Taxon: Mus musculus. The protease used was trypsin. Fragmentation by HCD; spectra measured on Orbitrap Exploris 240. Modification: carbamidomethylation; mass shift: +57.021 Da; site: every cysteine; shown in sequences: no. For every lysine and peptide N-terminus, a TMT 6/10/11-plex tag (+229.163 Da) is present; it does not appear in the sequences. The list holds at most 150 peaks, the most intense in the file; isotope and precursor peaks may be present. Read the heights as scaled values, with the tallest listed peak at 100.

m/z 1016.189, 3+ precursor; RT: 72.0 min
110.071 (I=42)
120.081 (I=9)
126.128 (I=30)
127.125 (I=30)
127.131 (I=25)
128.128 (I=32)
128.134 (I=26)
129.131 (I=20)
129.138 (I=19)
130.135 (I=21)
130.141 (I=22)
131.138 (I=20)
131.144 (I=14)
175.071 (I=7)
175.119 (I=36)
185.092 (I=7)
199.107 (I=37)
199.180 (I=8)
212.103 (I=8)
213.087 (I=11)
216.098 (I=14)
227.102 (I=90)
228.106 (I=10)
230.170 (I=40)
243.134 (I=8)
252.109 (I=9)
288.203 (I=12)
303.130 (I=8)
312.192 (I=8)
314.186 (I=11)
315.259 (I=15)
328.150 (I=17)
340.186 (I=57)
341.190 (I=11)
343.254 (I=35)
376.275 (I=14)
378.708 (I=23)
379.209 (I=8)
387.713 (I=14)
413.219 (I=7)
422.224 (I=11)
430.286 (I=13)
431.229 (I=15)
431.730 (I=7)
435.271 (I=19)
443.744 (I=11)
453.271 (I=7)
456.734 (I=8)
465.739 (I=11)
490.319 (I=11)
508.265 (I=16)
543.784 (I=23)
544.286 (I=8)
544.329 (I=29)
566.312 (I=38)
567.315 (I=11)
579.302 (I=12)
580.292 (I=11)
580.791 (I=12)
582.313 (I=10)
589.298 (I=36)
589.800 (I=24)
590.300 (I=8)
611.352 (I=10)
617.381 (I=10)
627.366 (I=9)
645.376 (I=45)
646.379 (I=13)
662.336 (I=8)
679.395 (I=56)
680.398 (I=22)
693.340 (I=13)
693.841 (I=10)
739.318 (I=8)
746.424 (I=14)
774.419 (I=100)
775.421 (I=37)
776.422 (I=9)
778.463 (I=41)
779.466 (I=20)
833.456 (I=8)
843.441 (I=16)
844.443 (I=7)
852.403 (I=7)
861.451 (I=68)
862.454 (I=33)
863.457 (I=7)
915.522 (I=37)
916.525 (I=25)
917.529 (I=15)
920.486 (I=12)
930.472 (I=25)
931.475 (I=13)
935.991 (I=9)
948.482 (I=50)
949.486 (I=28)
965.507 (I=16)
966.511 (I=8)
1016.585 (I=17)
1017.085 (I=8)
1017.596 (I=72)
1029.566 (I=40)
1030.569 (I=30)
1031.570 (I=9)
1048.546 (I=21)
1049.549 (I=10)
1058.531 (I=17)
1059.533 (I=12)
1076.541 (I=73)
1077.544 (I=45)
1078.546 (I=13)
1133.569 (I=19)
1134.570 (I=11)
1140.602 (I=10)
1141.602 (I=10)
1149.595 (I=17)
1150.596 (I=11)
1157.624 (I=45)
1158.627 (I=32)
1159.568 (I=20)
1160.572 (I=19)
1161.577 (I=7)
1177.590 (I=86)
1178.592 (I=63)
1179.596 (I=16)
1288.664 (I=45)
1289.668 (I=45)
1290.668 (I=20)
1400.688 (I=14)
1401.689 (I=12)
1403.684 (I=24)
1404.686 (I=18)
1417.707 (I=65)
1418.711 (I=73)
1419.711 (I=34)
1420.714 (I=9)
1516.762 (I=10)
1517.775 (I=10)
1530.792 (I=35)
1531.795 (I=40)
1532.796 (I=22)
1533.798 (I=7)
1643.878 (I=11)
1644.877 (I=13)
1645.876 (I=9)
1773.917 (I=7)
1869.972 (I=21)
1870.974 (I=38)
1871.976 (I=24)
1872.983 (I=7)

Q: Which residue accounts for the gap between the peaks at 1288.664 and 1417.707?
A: Taking the difference yields 129.043, in agreement with glutamate (E), residue mass 129.043.

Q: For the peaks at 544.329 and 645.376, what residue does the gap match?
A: The two peaks differ by 101.047; this matches threonine (T), residue mass 101.048.

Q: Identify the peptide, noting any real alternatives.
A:
- ISNTESSQTPELIEMQNHVIMFLR 99%

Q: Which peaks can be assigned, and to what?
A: 110.071 is Imm-H, 120.081 is Imm-F, 126.128 is tag reporter, 127.125 is tag reporter, 127.131 is tag reporter, 128.128 is tag reporter, 128.134 is tag reporter, 129.131 is tag reporter, 129.138 is tag reporter, 130.135 is tag reporter, 130.141 is tag reporter, 131.138 is tag reporter, 131.144 is tag reporter, 175.071 is internal-SS, 175.119 is y1, 199.107 is internal-TP, 216.098 is internal-NT, 227.102 is internal-PE, 228.106 is internal-PE+i, 230.170 is cleaved tag, 243.134 is internal-EL, 252.109 is internal-NH, 288.203 is y2, 303.130 is internal-SNT, 315.259 is a1, 328.150 is internal-TPE, 340.186 is internal-PEL, 341.190 is internal-PEL+i, 343.254 is b1, 430.286 is b2, 435.271 is y3, 453.271 is internal-PELI, 544.329 is b3, 566.312 is y4, 567.315 is y4+i, 582.313 is internal-PELIE, 617.381 is a4, 627.366 is b4-H2O, 645.376 is b4, 646.379 is b4+i, 679.395 is y5, 680.398 is y5+i, 746.424 is a5, 774.419 is b5, 775.421 is b5+i, 776.422 is b5+2i, 778.463 is y6, 779.466 is y6+i, 833.456 is a6, 843.441 is b6-H2O, 844.443 is b6-H2O+i, 861.451 is b6, 862.454 is b6+i, 863.457 is b6+2i, 915.522 is y7, 916.525 is y7+i, 917.529 is y7+2i, 920.486 is a7, 930.472 is b7-H2O, 931.475 is b7-H2O+i, 948.482 is b7, 949.486 is b7+i, 1029.566 is y8, 1030.569 is y8+i, 1031.570 is y8+2i, 1048.546 is a8, 1049.549 is a8+i, 1058.531 is b8-H2O, 1059.533 is b8-H2O+i, 1076.541 is b8, 1077.544 is b8+i, 1078.546 is b8+2i, 1140.602 is y9-NH3, 1141.602 is y9-NH3+i, 1149.595 is a9, 1150.596 is a9+i, 1157.624 is y9, 1158.627 is y9+i, 1159.568 is b9-H2O, 1160.572 is b9-H2O+i, 1161.577 is b9-H2O+2i, 1177.590 is b9, 1178.592 is b9+i, 1179.596 is b9+2i, 1288.664 is y10, 1289.668 is y10+i, 1290.668 is y10+2i, 1400.688 is y11-NH3, 1401.689 is y11-NH3+i, 1403.684 is b11, 1404.686 is b11+i, 1417.707 is y11, 1418.711 is y11+i, 1419.711 is y11+2i, 1420.714 is y11+3i, 1516.762 is b12, 1517.775 is b12+i, 1530.792 is y12, 1531.795 is y12+i, 1532.796 is y12+2i, 1533.798 is y12+3i, 1643.878 is y13, 1644.877 is y13+i, 1645.876 is y13+2i, 1869.972 is y15, 1870.974 is y15+i, 1871.976 is y15+2i, 1872.983 is y15+3i

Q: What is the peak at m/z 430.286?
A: Peak at m/z 430.286, assigned b2: the first 2 residues (IS), charge 1+.

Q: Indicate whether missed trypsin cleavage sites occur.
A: No, none.

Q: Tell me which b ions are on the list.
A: b1, b2, b3, b4, b5, b6, b7, b8, b9, b11 and b12.

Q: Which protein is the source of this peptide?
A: Hydroxylysine kinase (Hykk, Q5U5V2), residues 69 to 92.